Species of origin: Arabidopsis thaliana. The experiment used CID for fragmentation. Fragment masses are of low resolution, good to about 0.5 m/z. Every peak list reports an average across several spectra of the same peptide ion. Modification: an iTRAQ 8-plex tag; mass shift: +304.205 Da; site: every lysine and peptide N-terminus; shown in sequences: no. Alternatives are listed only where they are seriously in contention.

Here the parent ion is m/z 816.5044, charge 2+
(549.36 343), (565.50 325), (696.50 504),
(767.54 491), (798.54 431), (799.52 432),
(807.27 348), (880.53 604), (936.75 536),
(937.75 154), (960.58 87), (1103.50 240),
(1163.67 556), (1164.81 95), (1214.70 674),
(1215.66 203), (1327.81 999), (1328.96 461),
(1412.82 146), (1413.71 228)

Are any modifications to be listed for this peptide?
No modifications to list.

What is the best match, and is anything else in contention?
IMFALTSIK
Probability: 99%
Alternative assignments: -

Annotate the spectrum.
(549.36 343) [b2], (565.50 325) [unassigned], (696.50 504) [b3],
(767.54 491) [b4], (798.54 431) [unassigned], (799.52 432) [unassigned],
(807.27 348) [precursor-H2O^2], (880.53 604) [b5], (936.75 536) [y6],
(937.75 154) [y6+i], (960.58 87) [unassigned], (1103.50 240) [unassigned],
(1163.67 556) [b8-H2O], (1164.81 95) [b8-H2O+i], (1214.70 674) [y8],
(1215.66 203) [y8+i], (1327.81 999) [unassigned], (1328.96 461) [unassigned],
(1412.82 146) [unassigned], (1413.71 228) [unassigned]